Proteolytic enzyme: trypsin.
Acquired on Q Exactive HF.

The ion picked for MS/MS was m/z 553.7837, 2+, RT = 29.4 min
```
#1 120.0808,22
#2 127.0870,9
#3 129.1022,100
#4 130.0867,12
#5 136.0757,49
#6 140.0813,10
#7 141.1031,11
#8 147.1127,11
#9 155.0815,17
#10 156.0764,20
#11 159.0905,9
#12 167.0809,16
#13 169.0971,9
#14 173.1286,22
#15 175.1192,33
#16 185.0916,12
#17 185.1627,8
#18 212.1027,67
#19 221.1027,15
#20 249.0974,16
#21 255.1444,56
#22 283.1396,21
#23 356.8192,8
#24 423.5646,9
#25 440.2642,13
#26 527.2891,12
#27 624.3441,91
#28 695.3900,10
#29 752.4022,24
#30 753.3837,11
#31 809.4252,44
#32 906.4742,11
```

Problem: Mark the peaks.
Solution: y1 = 175.1192 | y4 = 440.2642 | y5 = 527.2891 | y6 = 624.3441 | y7 = 695.3900 | y8 = 752.4022 | y9 = 809.4252 | y10 = 906.4742 | y2-NH3 = 255.1444 | PGG internal = 212.1027 | APGG internal = 283.1396

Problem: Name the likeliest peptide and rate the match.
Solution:
1) (+42.01)-SAPGGAPSPAPR (confidence 0.99)

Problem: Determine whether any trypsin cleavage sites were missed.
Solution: No.

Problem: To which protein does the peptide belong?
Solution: Transcription initiation factor TFIID subunit 5 (AnigIFM63604_010270, A0A3F3R7M1, Aspergillus niger), residues 2 to 13; the same sequence is also encoded elsewhere (other genes: 7).